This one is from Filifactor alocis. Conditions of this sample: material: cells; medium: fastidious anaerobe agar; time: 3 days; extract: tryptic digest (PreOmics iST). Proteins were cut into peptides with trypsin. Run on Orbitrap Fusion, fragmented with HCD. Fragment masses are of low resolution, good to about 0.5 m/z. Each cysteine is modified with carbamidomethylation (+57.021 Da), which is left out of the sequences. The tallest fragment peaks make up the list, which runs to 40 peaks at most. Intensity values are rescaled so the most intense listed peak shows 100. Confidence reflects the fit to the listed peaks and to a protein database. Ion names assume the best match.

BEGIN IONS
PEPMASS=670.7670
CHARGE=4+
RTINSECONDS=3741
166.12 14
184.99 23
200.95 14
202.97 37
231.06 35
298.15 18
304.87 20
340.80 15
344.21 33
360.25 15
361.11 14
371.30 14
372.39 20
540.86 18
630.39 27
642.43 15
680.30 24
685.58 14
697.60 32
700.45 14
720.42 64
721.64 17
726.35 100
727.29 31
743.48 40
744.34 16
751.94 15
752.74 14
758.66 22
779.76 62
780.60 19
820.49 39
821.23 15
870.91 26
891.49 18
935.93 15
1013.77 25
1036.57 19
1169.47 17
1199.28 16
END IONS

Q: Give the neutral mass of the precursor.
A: First m/z − 1.00728, then × 4: 2679.039 Da.

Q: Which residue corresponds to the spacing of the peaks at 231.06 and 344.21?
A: The match is leucine or isoleucine (L/I): gap 113.15, residue mass 113.08.

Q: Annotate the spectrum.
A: 202.97 = a2; 231.06 = b2; 344.21 = b3; 630.39 = y5; 697.60 = y17(3+); 726.35 = y6-H2O or y18(3+); 751.94 = y12(2+); 779.76 = y19(3+); 820.49 = y13(2+); 870.91 = y14(2+); 891.49 = y7; 1036.57 = y8-H2O or y17-H2O(2+); 1169.47 = y9

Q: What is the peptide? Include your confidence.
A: DDICSGYETHGEFDYFNGNHM(+15.99)R
ID confidence: 99%